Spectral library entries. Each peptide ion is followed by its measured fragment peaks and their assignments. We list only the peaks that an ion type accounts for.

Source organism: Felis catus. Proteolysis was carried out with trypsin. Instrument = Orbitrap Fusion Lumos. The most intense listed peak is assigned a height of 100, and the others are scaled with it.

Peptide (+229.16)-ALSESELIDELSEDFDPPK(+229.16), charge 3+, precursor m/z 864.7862
BEGIN PEAKS
- 102.055: 10 imm(E)
- 120.080: 40 imm(F)
- 230.169: 36 intact tag
- 237.167: 8 y2 2+
- 285.694: 29 y3 2+
- 376.275: 93 y1
- 473.327: 66 y2
- 552.370: 14 y3-H2O
- 570.380: 100 y3
- 630.363: 9 b4
- 717.396: 11 b5
- 846.437: 54 b6
- 959.519: 35 b7
- 1072.610: 18 b8
- 1187.636: 17 b9
- 1316.680: 9 b10
END PEAKS
Confidence: confident, 99%

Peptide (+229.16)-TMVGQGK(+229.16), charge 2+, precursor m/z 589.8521
BEGIN PEAKS
- 230.170: 86 intact tag
- 303.222: 16 a1
- 331.217: 52 b1
- 376.275: 16 y1
- 433.297: 39 y2
- 434.263: 13 a2
- 444.247: 7 b2-H2O
- 462.257: 69 b2
- 533.331: 21 a3
- 544.330: 4 y3-NH3
- 561.326: 53 b3
- 580.846: 40 precursor-H2O 2+
- 581.339: 25 precursor-NH3 2+
- 601.349: 5 y4-NH3
- 618.376: 100 y4
- 717.444: 53 y5
- 718.412: 10 a5
- 746.405: 28 b5
- 803.426: 12 b6
- 848.484: 58 y6
END PEAKS
Confidence: confident, 98%